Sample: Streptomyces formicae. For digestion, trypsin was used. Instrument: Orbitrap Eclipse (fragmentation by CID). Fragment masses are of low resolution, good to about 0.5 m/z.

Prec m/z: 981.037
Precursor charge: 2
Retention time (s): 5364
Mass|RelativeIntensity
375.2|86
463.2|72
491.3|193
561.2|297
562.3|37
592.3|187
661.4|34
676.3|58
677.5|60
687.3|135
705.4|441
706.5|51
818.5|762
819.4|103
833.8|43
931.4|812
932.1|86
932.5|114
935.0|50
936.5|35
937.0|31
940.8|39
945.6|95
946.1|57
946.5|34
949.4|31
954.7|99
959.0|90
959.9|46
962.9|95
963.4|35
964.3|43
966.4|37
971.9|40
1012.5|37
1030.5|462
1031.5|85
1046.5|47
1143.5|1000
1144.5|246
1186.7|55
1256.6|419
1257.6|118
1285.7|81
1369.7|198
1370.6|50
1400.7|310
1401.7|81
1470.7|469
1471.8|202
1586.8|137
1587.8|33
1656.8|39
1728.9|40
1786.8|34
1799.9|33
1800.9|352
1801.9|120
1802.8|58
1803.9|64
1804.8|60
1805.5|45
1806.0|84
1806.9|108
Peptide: [TMTpro]-WTILPDGVVDADTVR
Conf.: 0.99
Molecular formula: C82[13C]7H142N20[15N]2O27; Bond coverage: 11 of 14; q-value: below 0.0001; Protein: Uncharacterized protein (KY5_0716, A0A291Q2N8); Location: 6-20; Precursor neutral mass: 1960.059 Da
Peak assignments: y11+ (1143.5) | y9+ (931.4) | b4+ (818.5) | y14+ (1470.7) | b6+ (1030.5) | b3+ (705.4) | y12+ (1256.6) | b10+ (1400.7) | y5+ (561.2) | y11+ isotope (1144.5) | y13+ (1369.7) | b1+ (491.3) | b2+ (592.3) | b12+ (1586.8) | b3-H2O+ (687.3) | y12+ isotope (1257.6) | b4+ isotope (819.4) | y3+ (375.2) | b6+ isotope (1031.5) | b9+ (1285.7) | b10+ isotope (1401.7) | a1+ (463.2) | a3+ (677.5) | y6+ (676.3) | b8+ (1186.7) | b3+ isotope (706.5) | y13+ isotope (1370.6) | y10+ (1046.5) | b6-H2O+ (1012.5) | y5+ isotope (562.3) | b14+ (1786.8) | b12+ isotope (1587.8)